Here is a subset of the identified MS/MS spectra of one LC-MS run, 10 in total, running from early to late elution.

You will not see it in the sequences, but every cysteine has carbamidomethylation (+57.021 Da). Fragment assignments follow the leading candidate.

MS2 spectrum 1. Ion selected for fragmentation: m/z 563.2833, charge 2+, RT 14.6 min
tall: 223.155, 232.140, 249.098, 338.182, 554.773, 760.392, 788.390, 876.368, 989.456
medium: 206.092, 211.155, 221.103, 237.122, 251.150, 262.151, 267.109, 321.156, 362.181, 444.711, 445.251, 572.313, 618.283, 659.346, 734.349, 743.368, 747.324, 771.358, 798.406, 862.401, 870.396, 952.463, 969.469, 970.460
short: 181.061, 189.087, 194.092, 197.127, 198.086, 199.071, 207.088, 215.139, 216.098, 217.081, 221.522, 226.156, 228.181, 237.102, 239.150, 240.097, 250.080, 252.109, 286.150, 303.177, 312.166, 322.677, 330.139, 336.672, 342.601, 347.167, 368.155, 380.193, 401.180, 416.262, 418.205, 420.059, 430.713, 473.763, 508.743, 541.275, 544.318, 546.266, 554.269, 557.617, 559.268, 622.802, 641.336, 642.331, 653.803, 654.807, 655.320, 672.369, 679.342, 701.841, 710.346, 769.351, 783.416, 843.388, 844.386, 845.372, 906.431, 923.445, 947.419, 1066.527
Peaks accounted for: 228.181 a2+, 239.150 b2-NH3+, 321.156 y2-NH3+, 338.182 y2+, 544.318 a5+, 554.773 prec-NH3++, 572.313 b5+, 641.336 b6-H2O+, 642.331 b6-NH3+, 659.346 b6+, 760.392 a7+, 769.351 y6+, 771.358 b7-NH3+, 788.390 b7+, 870.396 y7+, 969.469 y8+
Candidate: RVTSQSEYR (probable, 90%)
Mods: none

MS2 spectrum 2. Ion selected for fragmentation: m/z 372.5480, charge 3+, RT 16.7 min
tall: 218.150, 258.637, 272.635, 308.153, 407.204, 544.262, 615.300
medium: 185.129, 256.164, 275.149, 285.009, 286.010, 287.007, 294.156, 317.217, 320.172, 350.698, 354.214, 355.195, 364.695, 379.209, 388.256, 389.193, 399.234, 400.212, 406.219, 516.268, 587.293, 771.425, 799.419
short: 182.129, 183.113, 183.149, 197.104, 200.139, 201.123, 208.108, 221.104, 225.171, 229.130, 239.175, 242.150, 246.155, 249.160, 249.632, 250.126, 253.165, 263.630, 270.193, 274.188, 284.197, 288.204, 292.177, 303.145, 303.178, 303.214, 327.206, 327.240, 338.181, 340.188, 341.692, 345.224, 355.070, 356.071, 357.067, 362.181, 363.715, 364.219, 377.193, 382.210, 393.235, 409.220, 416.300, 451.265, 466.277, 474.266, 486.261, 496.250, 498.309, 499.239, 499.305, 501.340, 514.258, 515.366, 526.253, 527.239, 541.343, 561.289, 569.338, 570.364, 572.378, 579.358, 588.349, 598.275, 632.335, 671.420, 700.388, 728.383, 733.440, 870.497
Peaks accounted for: 185.129 int(AI), 200.139 y2-H2O+, 201.123 y2-NH3+, 218.150 y2+, 242.150 int(AVA), 256.164 int(AIA), 263.630 b4-H2O++, 272.635 b4++, 284.197 int(IAV), 292.177 a2+, 303.145 b2-NH3+, 308.153 b5++, 317.217 y3+, 320.172 b2+, 364.695 b6++, 379.209 a3+, 388.256 y4+, 389.193 b3-H2O+, 400.212 b7++, 407.204 b3+, 409.220 int(SHAI), 501.340 y5+, 516.268 a4+, 526.253 b4-H2O+, 527.239 b4-NH3+, 544.262 b4+, 572.378 y6+, 598.275 b5-NH3+, 615.300 b5+, 700.388 a6+, 728.383 b6+, 771.425 a7+, 799.419 b7+
Candidate: RYSHAIAVAK (confident, 99%)
Mods: none

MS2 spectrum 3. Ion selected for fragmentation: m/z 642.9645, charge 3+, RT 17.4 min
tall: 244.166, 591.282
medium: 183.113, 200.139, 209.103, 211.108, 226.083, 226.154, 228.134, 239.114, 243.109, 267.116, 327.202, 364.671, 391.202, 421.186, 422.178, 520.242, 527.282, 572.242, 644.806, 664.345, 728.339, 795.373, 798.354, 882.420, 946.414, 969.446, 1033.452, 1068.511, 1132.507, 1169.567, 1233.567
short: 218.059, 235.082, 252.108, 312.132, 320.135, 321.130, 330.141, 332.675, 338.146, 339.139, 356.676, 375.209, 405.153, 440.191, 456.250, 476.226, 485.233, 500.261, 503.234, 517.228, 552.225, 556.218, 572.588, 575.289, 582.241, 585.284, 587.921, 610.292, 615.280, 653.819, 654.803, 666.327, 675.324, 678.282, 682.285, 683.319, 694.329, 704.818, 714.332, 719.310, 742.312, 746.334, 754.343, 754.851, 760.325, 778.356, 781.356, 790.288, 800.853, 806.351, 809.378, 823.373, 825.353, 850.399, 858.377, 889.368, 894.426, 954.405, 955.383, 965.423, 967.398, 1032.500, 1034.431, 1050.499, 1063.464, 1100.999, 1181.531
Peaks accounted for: 200.139 a2+, 209.103 int(HA), 211.108 b2-NH3+, 226.154 y2-H2O+, 228.134 b2+, 239.114 int(HT), 243.109 int(NQ), 244.166 y2+, 252.108 y4-NH3++, 312.132 int(NQS-H2O), 320.135 int(HAE-H2O), 321.130 int(SNH-H2O), 327.202 y3-CH4SO+, 330.141 int(NQS), 332.675 y6-CH4SO++, 338.146 int(HAE), 339.139 int(SNH), 364.671 y6++, 391.202 y3+, 421.186 y7-H2O++, 440.191 int(SNHT), 517.228 y9++, 520.242 y4+, 527.282 y5-CH4SO+, 591.282 y5+, 664.345 y6-CH4SO+, 694.329 b6+, 728.339 y6+, 760.325 b14-NH3++, 778.356 b7-NH3+, 795.373 b7+, 882.420 y8-CH4SO+, 946.414 y8+, 969.446 y9-CH4SO+, 1033.452 y9+, 1050.499 b10-H2O+, 1068.511 b10+, 1132.507 y10+, 1169.567 y11-CH4SO+, 1181.531 b11-H2O+, 1233.567 y11+
Candidate: LNQSNHTVSSMHAEM[Oxidation]PK (confident, 99%)
Mods: oxidation on M15

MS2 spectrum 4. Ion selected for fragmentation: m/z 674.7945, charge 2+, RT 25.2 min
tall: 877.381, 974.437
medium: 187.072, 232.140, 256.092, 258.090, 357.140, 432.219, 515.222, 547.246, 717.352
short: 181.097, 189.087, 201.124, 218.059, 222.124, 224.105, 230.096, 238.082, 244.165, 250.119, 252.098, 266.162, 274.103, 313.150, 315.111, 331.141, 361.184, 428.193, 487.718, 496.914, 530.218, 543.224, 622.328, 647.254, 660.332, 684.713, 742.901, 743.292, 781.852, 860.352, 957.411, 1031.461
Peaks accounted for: 187.072 b2+, 189.087 int(ST), 218.059 int(CG), 230.096 int(PC-CO), 232.140 y2+, 256.092 b3-H2O+, 258.090 int(PC), 274.103 b3+, 315.111 int(PCG), 331.141 int(CGL), 357.140 b4-H2O+, 361.184 y3+, 428.193 int(PCGL), 432.219 y4+, 487.718 y9++, 530.218 y5-NH3+, 543.224 int(PCGLD), 547.246 y5+, 660.332 y6+, 717.352 y7+, 860.352 y8-NH3+, 877.381 y8+, 957.411 y9-NH3+, 974.437 y9+
Candidate: DASTPCGLDAEGR (confident, 99%)
Mods: only the fixed ones

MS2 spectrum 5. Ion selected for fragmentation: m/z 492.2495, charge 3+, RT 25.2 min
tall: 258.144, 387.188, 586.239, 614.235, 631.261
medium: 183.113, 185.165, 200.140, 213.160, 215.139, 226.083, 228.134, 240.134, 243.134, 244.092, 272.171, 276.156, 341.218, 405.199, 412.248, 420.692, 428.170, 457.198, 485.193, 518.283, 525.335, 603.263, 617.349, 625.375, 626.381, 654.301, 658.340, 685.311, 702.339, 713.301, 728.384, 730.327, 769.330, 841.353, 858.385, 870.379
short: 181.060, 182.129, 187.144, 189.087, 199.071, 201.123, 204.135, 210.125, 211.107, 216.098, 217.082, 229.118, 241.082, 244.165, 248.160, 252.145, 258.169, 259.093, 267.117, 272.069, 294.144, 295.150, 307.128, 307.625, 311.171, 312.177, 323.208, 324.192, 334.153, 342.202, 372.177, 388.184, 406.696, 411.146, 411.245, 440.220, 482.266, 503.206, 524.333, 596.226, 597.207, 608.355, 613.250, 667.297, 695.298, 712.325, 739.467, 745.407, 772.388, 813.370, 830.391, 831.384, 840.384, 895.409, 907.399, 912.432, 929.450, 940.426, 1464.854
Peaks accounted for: 185.165 int(VL-CO), 200.140 int(VQ-CO), 201.123 int(EV-CO), 211.107 int(EV-H2O), 213.160 int(VL), 215.139 int(LE-CO), 228.134 int(VQ), 229.118 int(EV), 241.082 int(EE-H2O), 243.134 int(LE), 258.144 y2-H2O+, 259.093 int(EE), 272.069 b2-NH3+, 276.156 y2+, 307.128 b5-H2O++, 307.625 b5-NH3++, 324.192 int(VLE-H2O), 341.218 int(QVL), 342.202 int(VLE), 372.177 int(LEE), 387.188 y3-H2O+, 405.199 y3+, 420.692 b7-H2O++, 428.170 b3-NH3+, 485.193 b4-NH3+, 503.206 int(CRGE), 518.283 y4+, 603.263 a5+, 613.250 b5-H2O+, 614.235 b5-NH3+, 617.349 y5+, 631.261 b5+, 702.339 a6+, 712.325 b6-H2O+, 713.301 b6-NH3+, 728.384 y6-NH3+, 730.327 b6+, 745.407 y6+, 830.391 a7+, 840.384 b7-H2O+, 841.353 b7-NH3+, 858.385 b7+, 940.426 b8-NH3+
Candidate: QCRGEVQVLEEK (confident, 99%)
Mods: only the fixed ones

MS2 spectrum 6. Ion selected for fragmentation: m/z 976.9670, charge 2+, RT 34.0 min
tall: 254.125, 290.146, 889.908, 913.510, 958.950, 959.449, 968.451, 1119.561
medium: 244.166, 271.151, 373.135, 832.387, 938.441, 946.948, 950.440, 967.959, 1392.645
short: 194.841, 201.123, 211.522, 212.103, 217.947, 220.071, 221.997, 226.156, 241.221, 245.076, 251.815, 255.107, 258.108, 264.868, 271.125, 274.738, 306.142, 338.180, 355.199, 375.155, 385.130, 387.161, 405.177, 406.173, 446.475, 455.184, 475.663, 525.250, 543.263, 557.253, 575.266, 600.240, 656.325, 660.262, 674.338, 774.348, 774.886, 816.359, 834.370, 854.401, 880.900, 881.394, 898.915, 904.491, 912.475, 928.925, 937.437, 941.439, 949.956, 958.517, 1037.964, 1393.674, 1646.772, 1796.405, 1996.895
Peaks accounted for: 254.125 b2-NH3+, 271.151 b2+, 290.146 y2+, 387.161 y3-H2O+, 405.177 y3+, 543.263 y4-H2O+, 774.886 b14++, 816.359 y7-H2O+, 832.387 b15++, 834.370 y7+, 880.900 b16-H2O++, 881.394 b16-NH3++, 889.908 b16++, 967.959 prec-H2O++, 968.451 prec-NH3++, 1119.561 b10+, 1392.645 b13+, 1646.772 b15-NH3+
Candidate: NRPVFAYGVDTGDRDDR (probable, 90%)
Mods: none

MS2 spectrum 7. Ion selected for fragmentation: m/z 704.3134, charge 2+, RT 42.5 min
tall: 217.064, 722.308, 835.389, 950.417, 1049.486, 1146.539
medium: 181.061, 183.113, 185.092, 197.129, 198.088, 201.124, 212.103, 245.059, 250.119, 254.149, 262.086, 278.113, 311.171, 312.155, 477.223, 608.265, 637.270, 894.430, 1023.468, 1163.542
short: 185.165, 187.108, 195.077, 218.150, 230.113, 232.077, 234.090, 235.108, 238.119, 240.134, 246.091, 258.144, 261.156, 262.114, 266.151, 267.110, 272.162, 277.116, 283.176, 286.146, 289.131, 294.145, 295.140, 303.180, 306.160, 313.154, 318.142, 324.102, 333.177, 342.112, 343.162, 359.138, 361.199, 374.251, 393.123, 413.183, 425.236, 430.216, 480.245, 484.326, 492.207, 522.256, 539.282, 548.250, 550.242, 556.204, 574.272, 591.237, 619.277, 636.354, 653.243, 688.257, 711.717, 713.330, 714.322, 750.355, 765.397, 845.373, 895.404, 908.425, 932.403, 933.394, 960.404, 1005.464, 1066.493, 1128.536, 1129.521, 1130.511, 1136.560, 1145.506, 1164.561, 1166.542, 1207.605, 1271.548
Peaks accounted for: 197.129 int(PV), 198.088 b2-CH4SO+, 212.103 int(NP), 234.090 a2+, 245.059 b2-NH3+, 246.091 int(NM), 262.086 b2+, 289.131 y2-NH3+, 295.140 b3-CH4SO+, 306.160 y2+, 311.171 int(NPV), 312.155 int(PVD), 342.112 b3-NH3+, 343.162 int(DIN), 359.138 b3+, 477.223 y4+, 539.282 int(PVDIN), 556.204 b5-NH3+, 591.237 y5-NH3+, 608.265 y5+, 722.308 y6+, 835.389 y7+, 932.403 y8-H2O+, 933.394 y8-NH3+, 950.417 y8+, 1049.486 y9+, 1128.536 y10-H2O+, 1129.521 y10-NH3+, 1146.539 y10+
Candidate: M[Oxidation]NPVDINMGNMR (confident, 99%)
Mods: oxidation on M1
Probable co-eluting peptide: AASVAAGSFNAPSAASLSSCQR [z=3] - 230.113 b3+, 303.180 y2+, 550.242 y4+, 637.270 y5+, 750.355 y6+, 908.425 y8+, 1066.493 y10+, 1163.542 y11+

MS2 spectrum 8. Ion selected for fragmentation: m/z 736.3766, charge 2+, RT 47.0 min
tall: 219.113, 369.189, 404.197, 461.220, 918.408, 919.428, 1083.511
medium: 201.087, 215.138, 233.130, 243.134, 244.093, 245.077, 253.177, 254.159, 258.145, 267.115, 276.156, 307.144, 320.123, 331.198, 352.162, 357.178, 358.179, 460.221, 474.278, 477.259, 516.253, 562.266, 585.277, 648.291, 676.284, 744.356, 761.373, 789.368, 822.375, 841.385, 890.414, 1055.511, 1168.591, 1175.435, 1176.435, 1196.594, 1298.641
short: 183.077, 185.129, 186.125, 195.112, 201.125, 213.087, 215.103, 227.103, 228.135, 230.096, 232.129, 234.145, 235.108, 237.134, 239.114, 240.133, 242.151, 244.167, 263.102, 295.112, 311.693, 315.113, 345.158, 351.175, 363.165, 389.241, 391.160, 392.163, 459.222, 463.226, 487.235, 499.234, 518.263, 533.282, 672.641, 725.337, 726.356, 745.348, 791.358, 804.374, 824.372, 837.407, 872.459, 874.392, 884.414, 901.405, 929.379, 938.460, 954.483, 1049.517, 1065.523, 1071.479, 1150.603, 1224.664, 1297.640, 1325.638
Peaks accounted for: 258.145 y2-H2O+, 276.156 y2+, 389.241 y3+, 726.356 b6+, 841.385 b7+, 1055.511 a9+, 1083.511 b9+, 1150.603 y9+, 1196.594 b10+, 1297.640 a11+, 1325.638 b11+
Candidate: TGYTFRDLELEK (probable, 90%)
Mods: none

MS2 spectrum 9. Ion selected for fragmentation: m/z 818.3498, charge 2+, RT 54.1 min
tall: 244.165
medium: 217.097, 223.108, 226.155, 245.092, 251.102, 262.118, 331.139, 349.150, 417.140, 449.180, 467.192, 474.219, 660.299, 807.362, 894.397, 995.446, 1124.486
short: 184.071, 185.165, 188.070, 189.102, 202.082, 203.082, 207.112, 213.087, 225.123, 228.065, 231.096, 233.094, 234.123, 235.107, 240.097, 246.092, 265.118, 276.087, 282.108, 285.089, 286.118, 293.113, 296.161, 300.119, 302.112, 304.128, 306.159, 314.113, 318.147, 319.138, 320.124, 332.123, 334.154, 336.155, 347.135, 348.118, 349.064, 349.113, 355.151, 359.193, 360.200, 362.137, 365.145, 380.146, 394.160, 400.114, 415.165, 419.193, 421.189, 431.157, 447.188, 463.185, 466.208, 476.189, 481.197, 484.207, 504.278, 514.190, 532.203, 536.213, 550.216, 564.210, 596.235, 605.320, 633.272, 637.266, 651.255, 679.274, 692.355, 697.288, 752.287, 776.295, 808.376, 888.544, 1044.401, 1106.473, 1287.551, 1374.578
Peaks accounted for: 184.071 int(NS-H2O), 202.082 int(NS), 207.112 int(SF-CO), 213.087 int(DP), 217.097 int(SF-H2O), 223.108 int(SY-CO), 226.155 y2-H2O+, 231.096 int(ET), 233.094 int(SY-H2O), 234.123 a2+, 235.107 int(SF), 244.165 y2+, 245.092 b2-NH3+, 251.102 int(SY), 262.118 b2+, 265.118 int(YE-CO), 293.113 int(YE), 302.112 int(WD), 306.159 int(FW-CO), 318.147 int(TSF-H2O), 331.139 b3-H2O+, 332.123 b3-NH3+, 334.154 int(FW), 336.155 int(TSF), 347.135 int(NSY-H2O), 349.150 b3+, 359.193 y3+, 362.137 int(SYE-H2O), 365.145 int(NSY), 380.146 int(SYE), 394.160 int(YET), 417.140 int(WDD), 421.189 int(SFW), 449.180 int(FWD), 474.219 y4+, 514.190 int(WDDP), 536.213 int(SFWD), 564.210 int(FWDD), 660.299 y5+, 807.362 y6+, 894.397 y7+, 995.446 y8+, 1106.473 y9-H2O+, 1124.486 y9+, 1287.551 y10+, 1374.578 y11+
Candidate: FNSYETSFWDDPK (confident, 99%)
Mods: none

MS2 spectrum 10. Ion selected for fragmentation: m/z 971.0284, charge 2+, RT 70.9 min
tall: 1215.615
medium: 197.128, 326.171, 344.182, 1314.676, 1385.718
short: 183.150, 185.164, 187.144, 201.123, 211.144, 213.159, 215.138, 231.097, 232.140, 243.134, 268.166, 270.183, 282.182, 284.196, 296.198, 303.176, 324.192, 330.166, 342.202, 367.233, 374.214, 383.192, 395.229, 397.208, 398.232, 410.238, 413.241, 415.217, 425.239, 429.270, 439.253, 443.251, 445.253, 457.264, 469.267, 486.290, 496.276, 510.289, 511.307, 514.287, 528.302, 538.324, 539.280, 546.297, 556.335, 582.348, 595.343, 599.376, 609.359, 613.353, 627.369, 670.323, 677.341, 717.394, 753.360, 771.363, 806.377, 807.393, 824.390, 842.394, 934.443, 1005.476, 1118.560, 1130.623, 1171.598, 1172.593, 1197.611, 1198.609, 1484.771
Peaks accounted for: 183.150 int(PL-CO), 185.164 int(LV-CO), 187.144 a2+, 197.128 b2-H2O+, 211.144 int(PL), 213.159 int(LV), 215.138 b2+, 231.097 int(TE), 232.140 y2+, 243.134 int(EL), 268.166 int(AVP), 270.183 int(VAV), 282.182 int(PLA), 284.196 int(LVA), 303.176 y3+, 324.192 int(ELV-H2O), 326.171 b3-H2O+, 342.202 int(ELV), 344.182 b3+, 367.233 int(VAVP), 374.214 y4+, 410.238 int(PLAQ), 413.241 int(ELVA), 429.270 a4+, 439.253 b4-H2O+, 443.251 int(TELV), 445.253 y5+, 457.264 b4+, 538.324 b5-H2O+, 539.280 int(PLAQE), 546.297 y6+, 556.335 b5+, 599.376 a6+, 609.359 b6-H2O+, 627.369 b6+, 670.323 int(PLAQEM), 677.341 y7+, 806.377 y8+, 934.443 y9+, 1005.476 y10+, 1118.560 y11+, 1197.611 y12-H2O+, 1215.615 y12+, 1314.676 y13+, 1385.718 y14+, 1484.771 y15+
Candidate: LTELVAVPLAQEMTAAAGR (confident, 99%)
Mods: none

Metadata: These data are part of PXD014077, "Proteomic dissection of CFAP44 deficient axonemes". This sample is of Leishmania mexicana MHOM/GT/2001/U1103 origin. Conditions of this sample: strain: MHOM/GT/2001/U1103 Cas9 T7; material: flagellar skeletons (axonemes) of promastigotes; genotype: parental (Cas9 T7); extract: detergent- and salt-insoluble flagellar skeleton fraction. The sample was digested using trypsin. The peptide ions were fragmented by HCD; the mass spectrometer was Q Exactive.